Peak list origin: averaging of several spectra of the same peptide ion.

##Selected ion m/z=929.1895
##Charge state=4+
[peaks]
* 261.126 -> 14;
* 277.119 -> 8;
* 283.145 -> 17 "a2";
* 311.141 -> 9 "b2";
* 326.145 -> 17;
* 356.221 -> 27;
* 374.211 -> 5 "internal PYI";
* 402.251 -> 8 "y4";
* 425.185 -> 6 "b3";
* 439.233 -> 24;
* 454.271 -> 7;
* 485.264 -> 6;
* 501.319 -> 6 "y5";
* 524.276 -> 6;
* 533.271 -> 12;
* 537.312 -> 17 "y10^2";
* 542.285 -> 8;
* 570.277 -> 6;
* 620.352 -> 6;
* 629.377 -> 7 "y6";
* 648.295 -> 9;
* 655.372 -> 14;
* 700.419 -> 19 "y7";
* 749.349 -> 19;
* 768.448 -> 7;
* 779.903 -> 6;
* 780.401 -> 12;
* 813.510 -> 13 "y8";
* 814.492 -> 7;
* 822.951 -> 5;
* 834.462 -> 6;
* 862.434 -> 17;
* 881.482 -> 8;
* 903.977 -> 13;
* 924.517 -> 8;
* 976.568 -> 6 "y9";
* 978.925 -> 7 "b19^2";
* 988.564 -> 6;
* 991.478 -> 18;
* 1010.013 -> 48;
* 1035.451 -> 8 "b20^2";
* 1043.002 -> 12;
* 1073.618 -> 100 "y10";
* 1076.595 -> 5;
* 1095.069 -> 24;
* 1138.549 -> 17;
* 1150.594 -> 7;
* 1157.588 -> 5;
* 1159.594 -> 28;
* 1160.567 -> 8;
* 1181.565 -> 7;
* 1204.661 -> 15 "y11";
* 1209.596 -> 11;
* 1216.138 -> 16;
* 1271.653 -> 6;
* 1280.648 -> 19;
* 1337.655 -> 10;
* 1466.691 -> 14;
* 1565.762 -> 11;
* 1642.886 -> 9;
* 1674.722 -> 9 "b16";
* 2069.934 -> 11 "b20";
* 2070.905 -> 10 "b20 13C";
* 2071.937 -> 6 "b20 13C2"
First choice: YFNPVGAHPSGDMGEDPQGIPN[+0.9840]N[+0.9840]LMPYIAQVAVGR - fairly high
PTMs: deamidation on N22 and deamidation on N23; Backbone bonds with an ion: 13 of 34; Species: Escherichia coli; Order taken from the database: Y1-F2, P4-D16, P17-G19, P21-L24, A32-R35

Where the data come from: This one is from Escherichia coli. Fragmentation was done with HCD.